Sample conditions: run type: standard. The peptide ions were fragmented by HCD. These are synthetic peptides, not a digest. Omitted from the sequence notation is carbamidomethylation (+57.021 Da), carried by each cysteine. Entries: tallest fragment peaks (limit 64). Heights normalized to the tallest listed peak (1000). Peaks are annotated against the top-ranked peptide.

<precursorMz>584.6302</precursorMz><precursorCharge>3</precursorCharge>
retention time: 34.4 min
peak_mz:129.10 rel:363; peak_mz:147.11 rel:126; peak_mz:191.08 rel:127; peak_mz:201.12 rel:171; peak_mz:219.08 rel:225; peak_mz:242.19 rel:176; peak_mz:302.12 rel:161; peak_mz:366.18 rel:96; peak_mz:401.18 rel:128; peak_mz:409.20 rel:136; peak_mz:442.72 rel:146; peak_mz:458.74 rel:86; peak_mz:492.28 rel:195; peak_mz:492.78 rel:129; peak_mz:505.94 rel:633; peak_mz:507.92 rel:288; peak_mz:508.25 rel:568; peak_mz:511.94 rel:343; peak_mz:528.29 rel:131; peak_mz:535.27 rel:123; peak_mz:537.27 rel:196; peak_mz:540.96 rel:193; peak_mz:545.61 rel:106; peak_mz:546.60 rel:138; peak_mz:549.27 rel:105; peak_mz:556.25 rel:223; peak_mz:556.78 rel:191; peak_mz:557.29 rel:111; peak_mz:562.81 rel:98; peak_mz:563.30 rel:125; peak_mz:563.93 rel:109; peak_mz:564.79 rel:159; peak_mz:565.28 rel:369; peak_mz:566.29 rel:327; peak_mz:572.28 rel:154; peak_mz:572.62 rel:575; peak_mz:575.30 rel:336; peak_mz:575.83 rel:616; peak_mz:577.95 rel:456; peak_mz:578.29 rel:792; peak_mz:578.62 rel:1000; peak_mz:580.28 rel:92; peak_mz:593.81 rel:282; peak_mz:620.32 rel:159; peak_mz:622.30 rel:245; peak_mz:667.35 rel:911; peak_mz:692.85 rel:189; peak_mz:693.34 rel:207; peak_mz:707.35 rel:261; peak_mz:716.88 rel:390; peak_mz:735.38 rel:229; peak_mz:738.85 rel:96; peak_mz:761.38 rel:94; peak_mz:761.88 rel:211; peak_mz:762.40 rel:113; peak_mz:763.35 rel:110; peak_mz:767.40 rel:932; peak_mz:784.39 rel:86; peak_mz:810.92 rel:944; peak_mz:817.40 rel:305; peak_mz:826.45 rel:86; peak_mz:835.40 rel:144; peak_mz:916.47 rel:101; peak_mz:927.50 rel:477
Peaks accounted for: 537.27 [y8^2+], 593.81 [y9^2+ +L], 667.35 [y10^2+ +F], 716.88 [y11^2+ +V], 767.40 [y12^2+ +T], 511.94 [y12^3+], 810.92 [y13^2+ +S], 219.08 [b2 +MS], 302.12 [b3-H2O], 401.18 [b4-H2O], 191.08 [a2], 578.62 [precursor-H2O^3+]
Best candidate: MSTVFLHCVTKLCR
How sure: high, 90%
Theoretical neutral mass: 1750.8681 Da
Intensity explained: 32%
Cleavages seen: 6 of 13
Neutral mass: 1750.869 Da
Order taken from the database: H7-R14